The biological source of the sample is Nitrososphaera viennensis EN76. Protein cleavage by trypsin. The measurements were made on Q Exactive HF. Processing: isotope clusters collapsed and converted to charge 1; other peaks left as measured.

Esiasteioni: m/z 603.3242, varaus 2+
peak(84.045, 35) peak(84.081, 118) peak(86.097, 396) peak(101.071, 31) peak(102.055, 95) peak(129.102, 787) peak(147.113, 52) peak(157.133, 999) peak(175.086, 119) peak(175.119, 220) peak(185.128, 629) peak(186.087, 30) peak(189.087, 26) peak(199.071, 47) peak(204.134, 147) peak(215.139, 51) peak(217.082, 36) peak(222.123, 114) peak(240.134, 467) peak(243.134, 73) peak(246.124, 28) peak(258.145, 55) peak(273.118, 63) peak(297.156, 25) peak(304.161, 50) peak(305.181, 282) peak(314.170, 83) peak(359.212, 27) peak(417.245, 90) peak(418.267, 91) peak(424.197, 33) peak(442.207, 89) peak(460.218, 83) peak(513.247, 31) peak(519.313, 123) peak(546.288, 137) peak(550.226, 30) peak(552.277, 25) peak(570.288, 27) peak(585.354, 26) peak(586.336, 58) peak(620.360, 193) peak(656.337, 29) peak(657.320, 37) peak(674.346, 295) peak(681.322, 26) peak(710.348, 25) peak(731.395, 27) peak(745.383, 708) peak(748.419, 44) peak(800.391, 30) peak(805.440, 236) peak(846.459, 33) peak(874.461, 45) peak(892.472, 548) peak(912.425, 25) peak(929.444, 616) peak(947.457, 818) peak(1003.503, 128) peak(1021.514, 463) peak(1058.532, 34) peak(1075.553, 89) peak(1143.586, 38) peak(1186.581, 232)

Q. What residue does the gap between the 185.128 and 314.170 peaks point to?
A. The observed gap, 129.042, agrees with the residue mass of glutamate (E), 129.043.

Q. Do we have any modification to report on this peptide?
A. No modification to report.

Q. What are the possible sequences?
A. ALESGQTTITGK
Match probability: 0.99

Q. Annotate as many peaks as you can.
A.
Imm-E-H2O: 84.045
Imm-K-NH3: 84.081
Imm-L/I: 86.097
Imm-Q: 101.071
Imm-E: 102.055
y1-H2O: 129.102
y1: 147.113
a2: 157.133
b2: 185.128
internal-GQ: 186.087
internal-ES-CO: 189.087
internal-ES-H2O: 199.071
y2: 204.134
internal-TI: 215.139
internal-ES: 217.082
internal-LE: 243.134
internal-SGQ: 273.118
y3: 305.181
b3: 314.170
y4: 418.267
y5: 519.313
y6: 620.360
y7-NH3: 731.395
y7: 748.419
y8: 805.440
y9-H2O: 874.461
y9: 892.472
y10-H2O: 1003.503
y10: 1021.514

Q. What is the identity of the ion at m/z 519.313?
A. m/z 519.313 is identified as y5, representing the last 5 residues (TITGK), charge 1+.

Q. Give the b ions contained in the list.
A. b2 and b3.

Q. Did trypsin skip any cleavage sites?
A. Count: 0.